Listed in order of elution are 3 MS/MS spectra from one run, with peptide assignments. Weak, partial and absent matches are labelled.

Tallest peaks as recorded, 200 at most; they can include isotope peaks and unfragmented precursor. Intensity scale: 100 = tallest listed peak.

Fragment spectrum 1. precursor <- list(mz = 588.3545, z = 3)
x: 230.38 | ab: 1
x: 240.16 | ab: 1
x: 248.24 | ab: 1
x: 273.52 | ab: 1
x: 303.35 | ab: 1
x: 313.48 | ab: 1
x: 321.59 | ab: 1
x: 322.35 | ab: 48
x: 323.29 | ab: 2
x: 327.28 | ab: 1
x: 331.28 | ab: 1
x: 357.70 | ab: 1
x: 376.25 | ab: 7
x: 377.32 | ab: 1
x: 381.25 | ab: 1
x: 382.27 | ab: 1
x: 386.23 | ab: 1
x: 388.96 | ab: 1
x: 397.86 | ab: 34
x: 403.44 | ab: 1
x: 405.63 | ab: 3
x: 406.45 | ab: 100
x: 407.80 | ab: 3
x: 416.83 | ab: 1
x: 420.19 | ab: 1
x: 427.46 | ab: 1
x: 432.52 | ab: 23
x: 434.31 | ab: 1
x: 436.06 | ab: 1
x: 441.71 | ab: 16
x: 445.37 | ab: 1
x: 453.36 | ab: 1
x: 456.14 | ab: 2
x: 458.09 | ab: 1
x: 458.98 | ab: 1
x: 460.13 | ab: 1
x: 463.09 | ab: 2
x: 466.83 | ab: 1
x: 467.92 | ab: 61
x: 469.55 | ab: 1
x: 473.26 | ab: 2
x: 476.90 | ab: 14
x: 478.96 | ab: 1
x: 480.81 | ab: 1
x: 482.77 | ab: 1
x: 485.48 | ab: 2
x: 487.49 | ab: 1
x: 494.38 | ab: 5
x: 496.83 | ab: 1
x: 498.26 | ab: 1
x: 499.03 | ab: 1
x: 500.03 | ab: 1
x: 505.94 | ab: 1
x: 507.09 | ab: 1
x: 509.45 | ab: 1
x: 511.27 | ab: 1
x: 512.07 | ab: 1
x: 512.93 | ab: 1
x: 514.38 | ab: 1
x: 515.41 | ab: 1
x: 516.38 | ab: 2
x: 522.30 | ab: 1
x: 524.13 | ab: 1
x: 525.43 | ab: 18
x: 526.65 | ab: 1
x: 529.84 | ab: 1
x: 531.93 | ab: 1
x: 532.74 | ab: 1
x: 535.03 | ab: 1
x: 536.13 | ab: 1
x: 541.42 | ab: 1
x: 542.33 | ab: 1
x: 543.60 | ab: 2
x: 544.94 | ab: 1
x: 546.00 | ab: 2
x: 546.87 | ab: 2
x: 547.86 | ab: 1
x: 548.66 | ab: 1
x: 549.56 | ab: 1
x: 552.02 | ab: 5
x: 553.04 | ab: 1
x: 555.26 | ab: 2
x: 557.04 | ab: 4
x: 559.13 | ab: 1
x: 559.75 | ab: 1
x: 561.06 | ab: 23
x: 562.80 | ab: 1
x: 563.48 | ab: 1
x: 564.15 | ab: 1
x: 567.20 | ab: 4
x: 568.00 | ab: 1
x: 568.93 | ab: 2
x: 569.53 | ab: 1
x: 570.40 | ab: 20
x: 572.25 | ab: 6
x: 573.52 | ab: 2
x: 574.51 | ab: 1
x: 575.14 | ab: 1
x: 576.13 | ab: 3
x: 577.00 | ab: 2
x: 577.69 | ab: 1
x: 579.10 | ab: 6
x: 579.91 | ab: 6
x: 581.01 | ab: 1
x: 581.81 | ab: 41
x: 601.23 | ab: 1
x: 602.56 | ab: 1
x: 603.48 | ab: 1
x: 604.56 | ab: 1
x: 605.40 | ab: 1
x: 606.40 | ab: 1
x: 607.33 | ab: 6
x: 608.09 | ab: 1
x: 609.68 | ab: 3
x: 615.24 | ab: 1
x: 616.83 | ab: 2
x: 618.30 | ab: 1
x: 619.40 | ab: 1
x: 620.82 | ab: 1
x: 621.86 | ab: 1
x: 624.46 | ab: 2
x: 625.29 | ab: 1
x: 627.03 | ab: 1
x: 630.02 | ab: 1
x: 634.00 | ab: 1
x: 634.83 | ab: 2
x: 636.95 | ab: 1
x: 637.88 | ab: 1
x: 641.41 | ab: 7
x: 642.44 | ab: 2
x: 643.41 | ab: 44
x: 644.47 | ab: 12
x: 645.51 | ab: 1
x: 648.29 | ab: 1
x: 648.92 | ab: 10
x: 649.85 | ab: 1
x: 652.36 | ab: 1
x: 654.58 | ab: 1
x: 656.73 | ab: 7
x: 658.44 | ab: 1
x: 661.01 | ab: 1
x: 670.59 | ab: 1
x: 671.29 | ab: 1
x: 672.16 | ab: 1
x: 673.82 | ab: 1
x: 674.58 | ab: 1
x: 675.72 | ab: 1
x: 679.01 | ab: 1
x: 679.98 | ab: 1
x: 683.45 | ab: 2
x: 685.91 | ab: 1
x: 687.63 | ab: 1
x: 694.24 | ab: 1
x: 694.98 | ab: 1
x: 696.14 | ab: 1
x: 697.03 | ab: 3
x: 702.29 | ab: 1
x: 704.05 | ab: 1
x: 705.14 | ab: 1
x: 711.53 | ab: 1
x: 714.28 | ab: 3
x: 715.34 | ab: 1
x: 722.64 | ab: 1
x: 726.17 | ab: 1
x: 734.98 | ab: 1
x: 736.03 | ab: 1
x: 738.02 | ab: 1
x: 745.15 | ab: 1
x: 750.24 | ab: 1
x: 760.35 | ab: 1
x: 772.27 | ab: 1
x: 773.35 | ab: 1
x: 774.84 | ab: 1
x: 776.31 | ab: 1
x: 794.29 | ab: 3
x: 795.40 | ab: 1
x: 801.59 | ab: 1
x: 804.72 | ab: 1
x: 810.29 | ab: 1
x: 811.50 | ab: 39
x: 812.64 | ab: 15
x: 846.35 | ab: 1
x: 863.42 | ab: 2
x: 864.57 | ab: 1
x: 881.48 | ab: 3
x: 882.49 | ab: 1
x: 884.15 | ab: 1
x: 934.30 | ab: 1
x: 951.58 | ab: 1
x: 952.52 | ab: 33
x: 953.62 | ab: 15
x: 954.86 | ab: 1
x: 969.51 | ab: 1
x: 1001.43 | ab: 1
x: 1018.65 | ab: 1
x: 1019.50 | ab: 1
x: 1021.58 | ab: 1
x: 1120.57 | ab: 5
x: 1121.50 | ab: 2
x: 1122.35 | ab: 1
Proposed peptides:
  (+42.01)-PEPAK(+229.16)SAPAPK(+42.01)K(+229.16) 99%
Modifications: acetylation on the N-terminus, a TMT 6/10/11-plex tag on K5, acetylation on K11 and a TMT 6/10/11-plex tag on K12
Error: +1.2 ppm
Neutral mass: 1762.042 Da
Peak identities:
- 376.25: y(1)
- 643.41: y(3)
- 322.35: y(3)^2
- 714.28: y(4)
- 811.50: y(5)
- 406.45: y(5)^2
- 397.86: b(5)^2
- 881.48: b(6)
- 952.52: b(7)
- 476.90: b(7)^2
- 525.43: b(8)^2
- 1120.57: b(9)
- 561.06: b(9)^2
- 432.52: b(6)-18^2
- 467.92: b(7)-18^2
- 441.71: y(6)^2 or b(6)^2
- 377.32: y(1) M+1
- 644.47: y(3) M+1
- 715.34: y(4) M+1
- 882.49: b(6) M+1
- 953.62: b(7) M+1
- 1121.50: b(9) M+1

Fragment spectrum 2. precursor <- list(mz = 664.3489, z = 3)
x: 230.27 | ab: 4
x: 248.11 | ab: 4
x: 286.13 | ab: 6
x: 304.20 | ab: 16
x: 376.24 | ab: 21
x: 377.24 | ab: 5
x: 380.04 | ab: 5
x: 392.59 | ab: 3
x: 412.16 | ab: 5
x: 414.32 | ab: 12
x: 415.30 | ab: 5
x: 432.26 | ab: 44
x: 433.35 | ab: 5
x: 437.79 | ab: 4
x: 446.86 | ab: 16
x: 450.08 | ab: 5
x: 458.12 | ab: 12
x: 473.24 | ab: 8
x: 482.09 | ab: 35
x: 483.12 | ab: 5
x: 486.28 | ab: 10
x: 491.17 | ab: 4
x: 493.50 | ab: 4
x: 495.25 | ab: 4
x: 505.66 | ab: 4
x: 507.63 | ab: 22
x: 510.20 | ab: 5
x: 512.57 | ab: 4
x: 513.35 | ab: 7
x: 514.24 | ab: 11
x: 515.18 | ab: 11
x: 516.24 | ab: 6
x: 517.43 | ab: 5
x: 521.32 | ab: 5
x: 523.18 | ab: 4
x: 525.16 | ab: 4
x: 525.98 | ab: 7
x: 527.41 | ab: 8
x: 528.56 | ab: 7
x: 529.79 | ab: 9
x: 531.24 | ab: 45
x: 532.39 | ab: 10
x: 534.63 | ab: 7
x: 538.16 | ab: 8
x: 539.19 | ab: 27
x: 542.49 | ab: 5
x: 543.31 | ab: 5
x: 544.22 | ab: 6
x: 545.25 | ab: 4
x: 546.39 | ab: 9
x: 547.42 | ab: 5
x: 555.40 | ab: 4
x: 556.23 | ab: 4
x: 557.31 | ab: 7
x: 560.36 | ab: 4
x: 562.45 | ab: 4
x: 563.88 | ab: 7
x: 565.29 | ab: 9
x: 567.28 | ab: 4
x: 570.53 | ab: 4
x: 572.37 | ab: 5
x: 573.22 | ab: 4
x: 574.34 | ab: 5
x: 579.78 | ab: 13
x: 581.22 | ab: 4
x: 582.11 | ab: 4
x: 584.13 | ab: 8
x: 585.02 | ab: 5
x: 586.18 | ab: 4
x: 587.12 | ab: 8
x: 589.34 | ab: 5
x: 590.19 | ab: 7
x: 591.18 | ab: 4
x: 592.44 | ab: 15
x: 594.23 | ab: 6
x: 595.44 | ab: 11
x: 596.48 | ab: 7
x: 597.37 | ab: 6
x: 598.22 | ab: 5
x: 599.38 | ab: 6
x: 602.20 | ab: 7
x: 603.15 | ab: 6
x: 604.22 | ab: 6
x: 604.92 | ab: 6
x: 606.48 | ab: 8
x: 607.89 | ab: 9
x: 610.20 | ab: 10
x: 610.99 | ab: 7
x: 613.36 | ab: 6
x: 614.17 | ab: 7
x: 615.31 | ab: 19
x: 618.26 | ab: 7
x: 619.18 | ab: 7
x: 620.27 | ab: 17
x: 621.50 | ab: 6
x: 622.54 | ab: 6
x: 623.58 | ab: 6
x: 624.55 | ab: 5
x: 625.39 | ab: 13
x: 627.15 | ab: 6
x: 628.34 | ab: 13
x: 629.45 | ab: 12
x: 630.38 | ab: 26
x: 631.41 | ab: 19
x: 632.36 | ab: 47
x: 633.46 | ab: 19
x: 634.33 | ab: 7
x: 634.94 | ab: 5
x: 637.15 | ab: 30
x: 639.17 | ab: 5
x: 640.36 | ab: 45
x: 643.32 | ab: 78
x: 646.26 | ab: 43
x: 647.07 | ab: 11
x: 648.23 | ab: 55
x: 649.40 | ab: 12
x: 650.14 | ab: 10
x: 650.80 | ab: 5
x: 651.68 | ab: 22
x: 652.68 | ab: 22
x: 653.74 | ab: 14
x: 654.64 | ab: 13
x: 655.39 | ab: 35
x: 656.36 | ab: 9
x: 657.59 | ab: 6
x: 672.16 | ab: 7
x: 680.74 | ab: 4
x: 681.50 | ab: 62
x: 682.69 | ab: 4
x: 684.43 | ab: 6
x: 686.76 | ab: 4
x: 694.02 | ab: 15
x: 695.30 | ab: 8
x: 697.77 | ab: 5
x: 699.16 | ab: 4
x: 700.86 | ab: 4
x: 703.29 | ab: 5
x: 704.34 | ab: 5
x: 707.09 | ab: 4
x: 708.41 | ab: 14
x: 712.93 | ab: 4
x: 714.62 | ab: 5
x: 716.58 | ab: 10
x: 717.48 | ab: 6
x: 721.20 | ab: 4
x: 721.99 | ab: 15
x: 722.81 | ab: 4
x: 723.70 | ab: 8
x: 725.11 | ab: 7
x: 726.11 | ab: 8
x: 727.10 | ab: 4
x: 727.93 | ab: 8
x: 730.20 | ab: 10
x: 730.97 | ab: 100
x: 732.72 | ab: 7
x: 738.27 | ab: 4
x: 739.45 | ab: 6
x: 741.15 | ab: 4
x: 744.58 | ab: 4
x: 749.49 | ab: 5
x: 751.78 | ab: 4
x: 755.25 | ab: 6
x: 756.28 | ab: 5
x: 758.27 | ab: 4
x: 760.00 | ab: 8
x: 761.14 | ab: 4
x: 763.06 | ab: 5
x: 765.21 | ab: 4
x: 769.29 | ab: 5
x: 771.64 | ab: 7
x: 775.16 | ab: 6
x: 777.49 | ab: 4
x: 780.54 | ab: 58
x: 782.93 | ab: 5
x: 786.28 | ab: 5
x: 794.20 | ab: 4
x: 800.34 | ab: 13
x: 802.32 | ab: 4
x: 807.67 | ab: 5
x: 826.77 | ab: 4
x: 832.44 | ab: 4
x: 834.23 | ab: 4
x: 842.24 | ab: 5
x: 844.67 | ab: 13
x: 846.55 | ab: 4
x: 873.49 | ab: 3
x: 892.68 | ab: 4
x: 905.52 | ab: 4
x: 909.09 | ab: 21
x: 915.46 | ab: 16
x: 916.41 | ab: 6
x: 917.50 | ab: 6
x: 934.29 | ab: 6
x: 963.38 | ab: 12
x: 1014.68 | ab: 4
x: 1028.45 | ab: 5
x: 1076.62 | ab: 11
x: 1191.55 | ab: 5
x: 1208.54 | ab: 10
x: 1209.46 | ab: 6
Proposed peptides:
  (+229.16)-VVDSM(+15.99)DALDK(+42.01)VVQER 99%
Modifications: a TMT 6/10/11-plex tag on the N-terminus, oxidation on M5 and acetylation on K10
Error: +0.2 ppm
Neutral mass: 1990.025 Da
Peak identities:
- 304.20: y(2)
- 432.26: y(3)
- 531.24: y(4)
- 800.34: y(6)
- 915.46: y(7)
- 607.89: y(10)^2
- 543.31: b(3)
- 777.49: b(5)
- 482.09: b(7)^2
- 1076.62: b(8)
- 1191.55: b(9)
- 730.97: b(11)^2
- 780.54: b(12)^2
- 844.67: b(13)^2
- 909.09: b(14)^2
- 514.24: y(4)-17
- 473.24: b(7)-18^2
- 529.79: b(8)-18^2
- 721.99: b(11)-18^2
- 630.38: y(5) or b(4)
- 681.50: y(11)^2 or b(10)^2
- 433.35: y(3) M+1
- 532.39: y(4) M+1
- 916.41: y(7) M+1

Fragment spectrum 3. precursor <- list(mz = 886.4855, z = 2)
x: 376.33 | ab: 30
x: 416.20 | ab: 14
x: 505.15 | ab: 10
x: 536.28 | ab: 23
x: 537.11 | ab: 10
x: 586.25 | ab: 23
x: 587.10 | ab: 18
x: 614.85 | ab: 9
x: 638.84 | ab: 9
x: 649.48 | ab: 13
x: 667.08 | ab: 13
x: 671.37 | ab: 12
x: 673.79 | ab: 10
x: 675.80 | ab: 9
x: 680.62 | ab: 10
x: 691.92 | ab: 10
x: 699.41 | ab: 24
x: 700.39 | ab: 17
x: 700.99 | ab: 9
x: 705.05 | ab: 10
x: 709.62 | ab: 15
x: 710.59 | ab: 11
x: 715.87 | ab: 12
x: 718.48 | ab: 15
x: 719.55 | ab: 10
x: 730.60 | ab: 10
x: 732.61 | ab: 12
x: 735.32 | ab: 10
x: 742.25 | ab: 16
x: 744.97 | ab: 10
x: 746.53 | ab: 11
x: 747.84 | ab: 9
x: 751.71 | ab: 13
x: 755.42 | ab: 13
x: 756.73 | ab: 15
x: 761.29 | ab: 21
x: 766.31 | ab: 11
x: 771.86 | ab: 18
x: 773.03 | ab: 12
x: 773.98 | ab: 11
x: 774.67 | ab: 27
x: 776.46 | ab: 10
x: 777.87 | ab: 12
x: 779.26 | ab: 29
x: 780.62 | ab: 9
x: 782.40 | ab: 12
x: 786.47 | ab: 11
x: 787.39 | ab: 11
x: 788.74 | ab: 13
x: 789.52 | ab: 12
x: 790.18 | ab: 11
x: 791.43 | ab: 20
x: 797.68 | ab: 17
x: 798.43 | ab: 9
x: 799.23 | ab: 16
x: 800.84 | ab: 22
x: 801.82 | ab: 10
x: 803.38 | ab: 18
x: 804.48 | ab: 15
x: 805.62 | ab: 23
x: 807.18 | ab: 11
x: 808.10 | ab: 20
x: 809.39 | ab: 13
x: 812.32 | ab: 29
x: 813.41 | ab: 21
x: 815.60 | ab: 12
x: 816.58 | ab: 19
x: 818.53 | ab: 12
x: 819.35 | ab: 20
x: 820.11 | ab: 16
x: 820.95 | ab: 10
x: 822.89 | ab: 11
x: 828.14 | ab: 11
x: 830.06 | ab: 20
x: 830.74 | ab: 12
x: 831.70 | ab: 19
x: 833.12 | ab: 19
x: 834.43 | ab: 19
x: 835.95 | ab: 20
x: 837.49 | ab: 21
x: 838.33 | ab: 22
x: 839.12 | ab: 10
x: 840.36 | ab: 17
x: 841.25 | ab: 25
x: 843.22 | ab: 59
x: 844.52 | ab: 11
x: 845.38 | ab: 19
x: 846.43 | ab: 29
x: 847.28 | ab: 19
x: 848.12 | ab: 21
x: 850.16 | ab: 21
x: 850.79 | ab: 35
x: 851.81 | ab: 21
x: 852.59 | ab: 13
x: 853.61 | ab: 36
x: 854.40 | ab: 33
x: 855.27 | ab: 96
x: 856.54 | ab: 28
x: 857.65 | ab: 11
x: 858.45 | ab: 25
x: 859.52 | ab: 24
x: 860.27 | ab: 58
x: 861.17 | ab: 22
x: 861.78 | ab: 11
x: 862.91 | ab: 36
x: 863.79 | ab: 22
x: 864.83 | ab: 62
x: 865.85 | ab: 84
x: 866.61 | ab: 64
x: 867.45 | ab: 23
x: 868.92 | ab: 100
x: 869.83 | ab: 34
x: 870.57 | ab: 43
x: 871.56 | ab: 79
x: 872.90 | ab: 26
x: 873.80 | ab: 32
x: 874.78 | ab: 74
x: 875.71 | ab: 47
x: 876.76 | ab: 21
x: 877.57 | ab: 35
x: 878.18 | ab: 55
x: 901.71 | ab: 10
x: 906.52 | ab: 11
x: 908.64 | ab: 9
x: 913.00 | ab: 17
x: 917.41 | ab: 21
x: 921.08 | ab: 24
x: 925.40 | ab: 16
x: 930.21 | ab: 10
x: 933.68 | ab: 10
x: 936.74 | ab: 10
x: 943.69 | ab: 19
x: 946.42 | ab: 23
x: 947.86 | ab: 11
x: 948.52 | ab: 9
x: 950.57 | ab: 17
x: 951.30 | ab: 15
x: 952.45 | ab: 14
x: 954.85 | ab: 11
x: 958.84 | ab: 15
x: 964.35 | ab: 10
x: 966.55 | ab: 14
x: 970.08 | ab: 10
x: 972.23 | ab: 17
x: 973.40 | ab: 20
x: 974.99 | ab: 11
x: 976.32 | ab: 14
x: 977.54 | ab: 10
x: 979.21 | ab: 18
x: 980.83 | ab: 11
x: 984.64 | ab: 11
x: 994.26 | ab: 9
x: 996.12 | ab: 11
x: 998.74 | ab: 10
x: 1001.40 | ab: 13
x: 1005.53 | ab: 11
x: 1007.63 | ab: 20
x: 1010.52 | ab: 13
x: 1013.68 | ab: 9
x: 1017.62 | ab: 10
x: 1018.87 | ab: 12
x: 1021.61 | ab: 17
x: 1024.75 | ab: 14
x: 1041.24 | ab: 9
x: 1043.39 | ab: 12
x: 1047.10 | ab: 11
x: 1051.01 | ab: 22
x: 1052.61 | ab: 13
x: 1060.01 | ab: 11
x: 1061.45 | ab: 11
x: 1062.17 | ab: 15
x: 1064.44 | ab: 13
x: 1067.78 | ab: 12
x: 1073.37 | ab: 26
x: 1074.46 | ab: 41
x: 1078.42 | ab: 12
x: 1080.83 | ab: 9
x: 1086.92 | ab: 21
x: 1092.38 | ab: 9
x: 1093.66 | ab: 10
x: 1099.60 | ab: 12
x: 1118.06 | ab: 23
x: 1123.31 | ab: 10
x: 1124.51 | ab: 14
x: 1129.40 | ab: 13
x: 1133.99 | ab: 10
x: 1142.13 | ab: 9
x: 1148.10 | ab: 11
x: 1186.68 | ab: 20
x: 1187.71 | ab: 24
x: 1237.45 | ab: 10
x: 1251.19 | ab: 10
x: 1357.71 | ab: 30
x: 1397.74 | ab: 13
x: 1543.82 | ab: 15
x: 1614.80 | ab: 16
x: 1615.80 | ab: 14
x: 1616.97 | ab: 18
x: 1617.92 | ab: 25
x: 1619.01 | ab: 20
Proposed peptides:
  (+229.16)-WK(+42.01)LTC(+57.02)YIC(+57.02)K(+229.16) 45%
  (+229.16)-WK(+42.01)LTC(+57.02)YLC(+57.02)K(+229.16) 45%
The sequence fits with Ile and with Leu.
Neutral mass: 1770.956 Da
Peak identities (first sequence):
- 376.33: y(1)
- 536.28: y(2)
- 649.48: y(3)
- 812.32: y(4)
- 1186.68: y(7)
- 416.20: b(1)
- 586.25: b(2)
- 699.41: b(3)
- 671.37: a(3)
- 877.57: prec-18^2
- 537.11: y(2) M+1

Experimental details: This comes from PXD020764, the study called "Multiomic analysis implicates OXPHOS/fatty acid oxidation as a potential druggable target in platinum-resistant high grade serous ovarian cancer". The sample was sourced from Homo sapiens. Paired high grade serous ovarian cancer cell lines taken from three patients before and after acquiring platinum resistance were treated with carboplatin (8 and 24 hours) or vehicle, in biological triplicate, and profiled by multiomics to find pathways linked to resistance. These runs are the acetylome of the cell lines, multiplexed as six TMT-10plex groups, each with a pooled bridge channel. Sample details: material: cells; health: high grade serous ovarian cancer; extract: acetyl-lysine peptide enrichment (acetylome); multiplexed conditions: cell line pairs (platinum-sensitive and resistant), carboplatin 8 h, 24 h or vehicle, plus bridge channel. Protease used: trypsin. Fragmentation: CID; instrument: Orbitrap Fusion. MS2 resolution: low (0.5 m/z tolerance).